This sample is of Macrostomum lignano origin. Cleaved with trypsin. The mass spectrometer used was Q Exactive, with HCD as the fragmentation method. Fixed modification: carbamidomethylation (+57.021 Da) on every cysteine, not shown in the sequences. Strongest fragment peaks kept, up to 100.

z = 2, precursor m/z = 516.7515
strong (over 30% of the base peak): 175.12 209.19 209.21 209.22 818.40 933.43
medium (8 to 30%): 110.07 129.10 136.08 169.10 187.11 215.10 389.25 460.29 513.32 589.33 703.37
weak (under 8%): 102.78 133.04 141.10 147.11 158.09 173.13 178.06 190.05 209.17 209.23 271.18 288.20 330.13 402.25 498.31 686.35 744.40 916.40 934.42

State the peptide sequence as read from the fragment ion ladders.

The precursor is at m/z 516.7515, its charge is 2+, and its neutral mass is 1031.488 Da.

y ions, from the C-terminus, starting at water plus a proton (19.018):
y1 175.12: +156.10 = R
y2 288.20: +113.08 = L/I
y3 389.25: +101.05 = T
y4 460.29: +71.04 = A
y5 589.33: +129.04 = E
y6 703.37: +114.04 = N
y7 818.40: +115.03 = D
y8 933.43: +115.03 = D
Last y ion to MH+: 99.07 = V

b ions, from the N-terminus, starting at a proton (1.007):
b2 215.10: +214.09 = a gap consistent with D + V
b3 330.13: +115.03 = D

Match: VDDNEATIR, calculated mass 1031.488 Da. The mass differences alone cannot distinguish L from I.

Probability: 0.99
Labelled peaks: y1-NH3 158.09, y1 175.12, a2 187.11, b2 215.10, y2-NH3 271.18, y2 288.20, b3 330.13, y3 389.25, y4 460.29, y5 589.33, y6-NH3 686.35, y6 703.37, y7 818.40, y8-NH3 916.40, y8 933.43